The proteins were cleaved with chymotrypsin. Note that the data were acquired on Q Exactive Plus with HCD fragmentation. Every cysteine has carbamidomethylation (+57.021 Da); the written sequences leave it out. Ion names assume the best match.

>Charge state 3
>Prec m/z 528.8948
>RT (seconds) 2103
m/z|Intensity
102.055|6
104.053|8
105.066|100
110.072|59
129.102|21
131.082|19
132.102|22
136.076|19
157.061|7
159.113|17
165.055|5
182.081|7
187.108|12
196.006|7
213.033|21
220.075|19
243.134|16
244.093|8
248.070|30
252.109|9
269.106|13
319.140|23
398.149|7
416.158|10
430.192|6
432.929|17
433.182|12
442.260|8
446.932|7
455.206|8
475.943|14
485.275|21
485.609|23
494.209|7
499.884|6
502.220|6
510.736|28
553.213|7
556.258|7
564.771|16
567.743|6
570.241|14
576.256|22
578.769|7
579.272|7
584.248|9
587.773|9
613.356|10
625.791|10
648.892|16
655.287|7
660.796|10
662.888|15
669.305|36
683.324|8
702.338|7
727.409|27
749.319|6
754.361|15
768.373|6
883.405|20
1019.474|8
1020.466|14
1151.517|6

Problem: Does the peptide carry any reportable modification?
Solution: The answer is no.

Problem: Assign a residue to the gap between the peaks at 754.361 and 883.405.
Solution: The match is glutamate (E): gap 129.044, residue mass 129.043.

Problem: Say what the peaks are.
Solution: imm. E 102.055, imm. M 104.053, imm. H 110.072, imm. Y 136.076, internal SV-CO 159.113, y1 182.081, internal SV 187.108, a2 220.075, b2 248.070, internal HN 252.109, internal MH 269.106, y2 319.140, internal MHE 398.149, b7^2+ 416.158, y3 433.182, internal SVMH 455.206, y12^3+ 499.884, y8-NH3^2+ 502.220, y8^2+ 510.736, y4-NH3 553.213, b10-H2O^2+ 567.743, y4 570.241, y9^2+ 576.256, y10^2+ 625.791, y11-NH3^2+ 660.796, y11^2+ 669.305, y5 683.324, y12^2+ 749.319, y6 754.361, y7 883.405, y8 1020.466

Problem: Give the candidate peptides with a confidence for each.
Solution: SCSVMHEALHNHY
P(correct): 99%
Other candidates: none in contention